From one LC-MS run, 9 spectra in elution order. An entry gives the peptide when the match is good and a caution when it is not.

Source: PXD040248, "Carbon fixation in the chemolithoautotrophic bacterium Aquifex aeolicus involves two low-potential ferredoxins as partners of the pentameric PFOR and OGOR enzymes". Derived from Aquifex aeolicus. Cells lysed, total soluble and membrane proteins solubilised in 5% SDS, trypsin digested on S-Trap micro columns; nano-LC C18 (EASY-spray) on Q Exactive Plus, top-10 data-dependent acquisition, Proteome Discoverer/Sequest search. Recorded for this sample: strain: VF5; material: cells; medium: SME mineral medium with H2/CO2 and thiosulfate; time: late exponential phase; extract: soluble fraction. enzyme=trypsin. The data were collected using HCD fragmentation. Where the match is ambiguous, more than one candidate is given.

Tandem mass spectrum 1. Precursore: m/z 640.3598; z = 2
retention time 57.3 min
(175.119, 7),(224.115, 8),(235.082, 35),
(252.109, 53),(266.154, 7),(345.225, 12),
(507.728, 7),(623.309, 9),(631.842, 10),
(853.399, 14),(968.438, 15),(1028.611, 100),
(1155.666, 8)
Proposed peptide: NHPSVILGVSTR (tentative, 60%)
Assigned peaks:
y1	175.119
a2	224.115
b2-NH3	235.082
b2	252.109
precursor-NH3²⁺	631.842
y10	1028.611

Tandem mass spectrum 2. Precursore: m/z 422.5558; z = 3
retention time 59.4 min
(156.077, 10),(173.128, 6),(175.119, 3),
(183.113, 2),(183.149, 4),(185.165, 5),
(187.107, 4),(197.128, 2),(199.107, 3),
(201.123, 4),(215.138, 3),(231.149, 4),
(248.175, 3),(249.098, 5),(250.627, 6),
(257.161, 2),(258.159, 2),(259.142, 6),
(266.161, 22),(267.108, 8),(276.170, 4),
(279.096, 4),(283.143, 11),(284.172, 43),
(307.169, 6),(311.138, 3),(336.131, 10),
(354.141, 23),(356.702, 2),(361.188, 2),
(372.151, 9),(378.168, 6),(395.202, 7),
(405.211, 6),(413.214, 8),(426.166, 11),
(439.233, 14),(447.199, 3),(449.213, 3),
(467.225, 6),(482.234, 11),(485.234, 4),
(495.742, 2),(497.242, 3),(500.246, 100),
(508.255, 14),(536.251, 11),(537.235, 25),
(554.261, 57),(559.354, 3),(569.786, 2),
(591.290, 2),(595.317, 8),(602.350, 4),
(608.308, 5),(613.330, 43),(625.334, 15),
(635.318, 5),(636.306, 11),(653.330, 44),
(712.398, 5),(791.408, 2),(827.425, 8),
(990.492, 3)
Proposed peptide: KFYDVLSEHK (firm, 99%)
Mods: none
Precursor mass error: +0.3 ppm
Assigned peaks:
int LS-CO	173.128
int LS-H2O	183.113
int LS	201.123
a2	248.175
int EH-H2O	249.098
y4²⁺	250.627
b2-H2O	258.159
b2-NH3	259.142
y2-H2O	266.161
int EH	267.108
b2	276.170
int YD	279.096
int FY-CO	283.143
y2	284.172
y5²⁺	307.169
int FY	311.138
int SEH-H2O	336.131
int SEH	354.141
y6²⁺	356.702
int YDV	378.168
y3-H2O	395.202
y7-H2O²⁺	405.211
y3	413.214
int FYD	426.166
b3	439.233
int LSEH	467.225
y4-H2O	482.234
y8²⁺	495.742
y4	500.246
b4-H2O	536.251
b4-NH3	537.235
b4	554.261
y5-H2O	595.317
y5	613.330
a5	625.334
b5-H2O	635.318
b5-NH3	636.306
b5	653.330
y6	712.398
y7	827.425
y8	990.492

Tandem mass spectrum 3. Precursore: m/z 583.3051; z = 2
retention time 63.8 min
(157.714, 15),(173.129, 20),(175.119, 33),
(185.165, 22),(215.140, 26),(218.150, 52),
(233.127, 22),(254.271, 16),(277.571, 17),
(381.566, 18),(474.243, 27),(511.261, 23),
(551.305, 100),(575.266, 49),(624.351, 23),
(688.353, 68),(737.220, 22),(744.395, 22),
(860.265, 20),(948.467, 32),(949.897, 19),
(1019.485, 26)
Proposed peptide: RGVM[Oxidation]DLPYAK (good, 90%)
Mods: oxidation on M4
Precursor mass error: -0.4 ppm
Assigned peaks:
y2	218.150
b5	575.266
b6-CH4SO	624.351
b6	688.353
b8	948.467
b9	1019.485

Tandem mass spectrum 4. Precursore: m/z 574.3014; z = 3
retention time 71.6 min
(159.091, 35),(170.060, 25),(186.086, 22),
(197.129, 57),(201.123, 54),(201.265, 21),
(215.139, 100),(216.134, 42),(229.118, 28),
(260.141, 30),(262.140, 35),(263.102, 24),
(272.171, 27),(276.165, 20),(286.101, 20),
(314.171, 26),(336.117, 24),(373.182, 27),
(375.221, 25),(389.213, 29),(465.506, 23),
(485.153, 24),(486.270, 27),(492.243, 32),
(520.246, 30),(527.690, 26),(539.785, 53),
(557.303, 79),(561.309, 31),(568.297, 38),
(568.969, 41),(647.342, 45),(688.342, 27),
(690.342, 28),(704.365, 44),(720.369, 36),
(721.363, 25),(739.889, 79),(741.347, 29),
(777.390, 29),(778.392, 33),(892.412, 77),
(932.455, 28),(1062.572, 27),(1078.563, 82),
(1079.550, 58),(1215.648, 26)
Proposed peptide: ELANSKPYKEWLDK (firm, 99%)
Mods: none
Precursor mass error: -0.5 ppm
Assigned peaks:
immonium W	159.091
a2	215.139
y2	262.140
b3	314.171
y3	375.221
y8²⁺	539.785
y4	561.309
precursor-H2O³⁺	568.297
y10²⁺	647.342
y5	690.342
y11²⁺	704.365
y12²⁺	739.889
y8	1078.563

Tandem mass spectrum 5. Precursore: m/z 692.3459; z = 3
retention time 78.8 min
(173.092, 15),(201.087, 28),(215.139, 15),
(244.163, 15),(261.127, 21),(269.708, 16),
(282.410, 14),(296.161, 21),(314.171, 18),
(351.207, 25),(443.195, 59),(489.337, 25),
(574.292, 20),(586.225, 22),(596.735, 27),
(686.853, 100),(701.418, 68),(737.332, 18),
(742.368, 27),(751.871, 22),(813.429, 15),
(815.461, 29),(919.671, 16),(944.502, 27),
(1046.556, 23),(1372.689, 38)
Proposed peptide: EALM[Oxidation]IEPTETENPDTLKK (good, 90%)
Mods: oxidation on M4
Precursor mass error: +0.9 ppm
Assigned peaks:
a2	173.092
b2	201.087
int TL	215.139
int LM[Oxidation]	261.127
b3-H2O	296.161
b3	314.171
y6²⁺	351.207
b4-H2O	443.195
y4	489.337
b5	574.292
y12²⁺	686.853
y6	701.418
y13-H2O²⁺	742.368
y7	815.461
y8	944.502
y12	1372.689

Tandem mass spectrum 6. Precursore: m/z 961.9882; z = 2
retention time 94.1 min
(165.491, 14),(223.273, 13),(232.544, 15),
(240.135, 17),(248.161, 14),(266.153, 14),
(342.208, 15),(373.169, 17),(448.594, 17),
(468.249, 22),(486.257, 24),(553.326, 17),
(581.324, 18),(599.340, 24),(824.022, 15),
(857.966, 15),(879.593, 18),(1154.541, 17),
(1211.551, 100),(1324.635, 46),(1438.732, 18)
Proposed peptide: EKDLLIGATTENAGFDTK (good, 90%)
Mods: none
Precursor mass error: -0.7 ppm
Assigned peaks:
b2-H2O	240.135
y2	248.161
b3	373.169
b4-H2O	468.249
b4	486.257
b5-H2O	581.324
b5	599.340
y11	1154.541
y12	1211.551
y13	1324.635

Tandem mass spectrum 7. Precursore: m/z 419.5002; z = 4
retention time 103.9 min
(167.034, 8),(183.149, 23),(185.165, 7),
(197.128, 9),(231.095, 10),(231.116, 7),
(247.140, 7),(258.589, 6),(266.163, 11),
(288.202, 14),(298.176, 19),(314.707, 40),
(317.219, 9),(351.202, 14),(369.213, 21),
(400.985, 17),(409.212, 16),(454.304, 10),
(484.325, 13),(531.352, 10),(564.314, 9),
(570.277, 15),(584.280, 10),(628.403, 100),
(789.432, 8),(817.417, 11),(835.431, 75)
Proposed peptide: KHPELTEIVPISALK (good, 90%)
Mods: none
Precursor mass error: +0.1 ppm
Assigned peaks:
int VP	197.128
b2	266.163
int PIS	298.176
y6²⁺	314.707
int PISA	369.213
b7-H2O²⁺	409.212
y5	531.352
b10-NH3²⁺	564.314
int PELTE	570.277
y6	628.403
b7-H2O	817.417
b7	835.431

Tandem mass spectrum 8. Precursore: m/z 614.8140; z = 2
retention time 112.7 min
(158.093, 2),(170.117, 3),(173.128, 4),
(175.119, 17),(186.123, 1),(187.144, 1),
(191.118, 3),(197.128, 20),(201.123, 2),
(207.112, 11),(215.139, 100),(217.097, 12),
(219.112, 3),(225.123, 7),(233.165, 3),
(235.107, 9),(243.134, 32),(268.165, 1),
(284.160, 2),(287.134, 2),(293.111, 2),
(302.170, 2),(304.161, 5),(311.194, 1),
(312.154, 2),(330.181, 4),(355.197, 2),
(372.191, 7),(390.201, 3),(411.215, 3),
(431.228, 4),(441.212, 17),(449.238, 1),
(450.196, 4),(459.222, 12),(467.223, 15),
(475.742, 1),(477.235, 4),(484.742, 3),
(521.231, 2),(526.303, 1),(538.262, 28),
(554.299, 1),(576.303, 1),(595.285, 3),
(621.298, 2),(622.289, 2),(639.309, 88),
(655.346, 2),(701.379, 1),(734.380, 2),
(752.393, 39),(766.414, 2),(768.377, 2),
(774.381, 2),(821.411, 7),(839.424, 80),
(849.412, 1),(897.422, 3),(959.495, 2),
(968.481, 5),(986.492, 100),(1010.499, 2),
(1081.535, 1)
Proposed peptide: EIFSLTAYER (firm, 99%)
Mods: none
Precursor mass error: -0.1 ppm
Assigned peaks:
y1-NH3	158.093
int SL-CO	173.128
y1	175.119
int SL	201.123
int FS-CO	207.112
a2	215.139
int FS-H2O	217.097
b2-H2O	225.123
int FS	235.107
b2	243.134
int SLT-H2O	284.160
y2-NH3	287.134
int YE	293.111
int SLT	302.170
y2	304.161
b3-H2O	372.191
b3	390.201
y7-H2O²⁺	411.215
a4	449.238
y3-NH3	450.196
b4-H2O	459.222
y3	467.223
b4	477.235
y8-H2O²⁺	484.742
y4-NH3	521.231
y4	538.262
y5-H2O	621.298
y5	639.309
y6-H2O	734.380
y6	752.393
y7-H2O	821.411
y7	839.424
y8-H2O	968.481
y8	986.492

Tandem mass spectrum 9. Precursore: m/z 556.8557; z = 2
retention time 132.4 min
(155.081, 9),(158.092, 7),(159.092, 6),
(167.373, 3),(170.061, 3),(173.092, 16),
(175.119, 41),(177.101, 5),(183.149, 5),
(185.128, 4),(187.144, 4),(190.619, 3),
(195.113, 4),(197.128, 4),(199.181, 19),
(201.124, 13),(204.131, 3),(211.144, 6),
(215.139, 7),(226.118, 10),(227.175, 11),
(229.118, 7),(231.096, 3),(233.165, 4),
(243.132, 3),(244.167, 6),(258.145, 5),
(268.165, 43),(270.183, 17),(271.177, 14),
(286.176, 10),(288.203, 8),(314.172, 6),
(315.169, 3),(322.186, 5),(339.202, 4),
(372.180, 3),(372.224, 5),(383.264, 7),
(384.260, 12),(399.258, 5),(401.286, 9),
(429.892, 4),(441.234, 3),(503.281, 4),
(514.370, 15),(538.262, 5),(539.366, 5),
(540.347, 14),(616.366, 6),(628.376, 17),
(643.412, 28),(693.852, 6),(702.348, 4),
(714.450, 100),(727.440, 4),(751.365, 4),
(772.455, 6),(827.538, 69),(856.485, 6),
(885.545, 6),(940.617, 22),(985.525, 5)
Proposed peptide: ATIIAEILLR (firm, 99%)
Mods: none
Precursor mass error: +0.3 ppm
Assigned peaks:
b2-H2O	155.081
y1-NH3	158.092
b2	173.092
y1	175.119
int IA	185.128
int TI-CO	187.144
int TI-H2O	197.128
int II-CO	199.181
int TI	215.139
int II	227.175
int EI	243.132
b3-H2O	268.165
y2-NH3	271.177
b3	286.176
y2	288.203
int IAE	314.172
y3-NH3	384.260
b4	399.258
y3	401.286
y4	514.370
y5	643.412
y6	714.450
y7	827.538
y8	940.617